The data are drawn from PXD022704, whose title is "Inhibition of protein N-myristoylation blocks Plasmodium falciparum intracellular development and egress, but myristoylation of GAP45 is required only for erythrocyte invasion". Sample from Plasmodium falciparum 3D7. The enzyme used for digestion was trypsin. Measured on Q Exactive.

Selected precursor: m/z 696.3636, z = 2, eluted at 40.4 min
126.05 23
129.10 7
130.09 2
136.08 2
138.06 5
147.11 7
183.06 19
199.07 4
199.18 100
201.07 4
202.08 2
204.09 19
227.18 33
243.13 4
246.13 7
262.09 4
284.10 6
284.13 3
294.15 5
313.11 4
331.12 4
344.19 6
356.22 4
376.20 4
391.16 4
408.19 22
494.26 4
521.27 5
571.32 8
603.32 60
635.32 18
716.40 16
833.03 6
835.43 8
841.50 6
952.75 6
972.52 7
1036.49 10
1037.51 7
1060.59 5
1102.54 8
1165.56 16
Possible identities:
  LIESNSINLNM(+15.99)K [0.99]
Mods: oxidation on M11
Formula: C58H102N16O21S
Monoisotopic mass: 1390.7126 Da
Source protein: DnaJ protein, putative (PF3D7_0823800, Q8IB72)
Protein positions: 182-193
Organism: Plasmodium falciparum
Measured neutral mass: 1390.713 Da
Peak labels: 147.11: y1 +K, 294.15: y2 +M(+15.99), 408.19: y3 +N, 521.27: y4 +L, 635.32: y5 +N, 835.43: y7 +SI, 1036.49: y9 +SN, 1165.56: y10 +E, 227.18: b2 +LI, 356.22: b3 +E, 129.10: y1-H2O, 130.09: y1-NH3, 344.19: y3-CH4SO, 391.16: y3-NH3, 571.32: y5-CH4SO, 972.52: y9-CH4SO, 199.18: a2, 202.08: int(SN), 243.13: int(IE), 262.09: int(NM(+15.99)), 313.11: int(ESN-H2O), 331.12: int(ESN)